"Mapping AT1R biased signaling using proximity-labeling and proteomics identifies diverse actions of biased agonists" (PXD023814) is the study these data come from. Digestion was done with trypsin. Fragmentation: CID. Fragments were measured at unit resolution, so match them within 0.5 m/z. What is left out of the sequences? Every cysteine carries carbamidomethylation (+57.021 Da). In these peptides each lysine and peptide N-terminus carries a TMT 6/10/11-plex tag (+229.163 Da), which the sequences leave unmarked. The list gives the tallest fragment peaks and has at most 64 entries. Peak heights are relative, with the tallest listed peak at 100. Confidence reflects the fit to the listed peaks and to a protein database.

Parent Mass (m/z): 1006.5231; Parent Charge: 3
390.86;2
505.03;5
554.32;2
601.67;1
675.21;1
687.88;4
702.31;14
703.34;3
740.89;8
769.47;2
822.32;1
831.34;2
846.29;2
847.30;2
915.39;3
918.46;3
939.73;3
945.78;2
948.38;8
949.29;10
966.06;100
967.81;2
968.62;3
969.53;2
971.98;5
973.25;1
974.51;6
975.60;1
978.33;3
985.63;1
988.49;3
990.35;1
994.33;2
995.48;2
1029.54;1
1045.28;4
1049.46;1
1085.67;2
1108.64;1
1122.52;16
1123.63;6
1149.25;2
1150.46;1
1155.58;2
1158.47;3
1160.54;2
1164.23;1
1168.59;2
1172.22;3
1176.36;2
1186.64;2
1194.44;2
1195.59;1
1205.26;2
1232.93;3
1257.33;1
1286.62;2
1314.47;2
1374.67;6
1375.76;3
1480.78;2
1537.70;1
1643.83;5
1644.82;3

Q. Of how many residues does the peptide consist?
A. 21 residues long.

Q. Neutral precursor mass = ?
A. 3016.547 Da = 3 × (m/z − 1.00728).

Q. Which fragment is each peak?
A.
702.31,y4
831.34,y5
918.46,y6
1374.67,y10
687.88,y10++
1537.70,y11
948.38,y14++
1122.52,b7
1480.78,b10
740.89,b10++
1643.83,b11
1158.47,b17++
703.34,y4 isotope
1123.63,b7 isotope
1375.76,y10 isotope
1644.82,b11 isotope

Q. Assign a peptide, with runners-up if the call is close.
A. {"FNLNQYLPNFYPLDMSEPQTK": 0.99}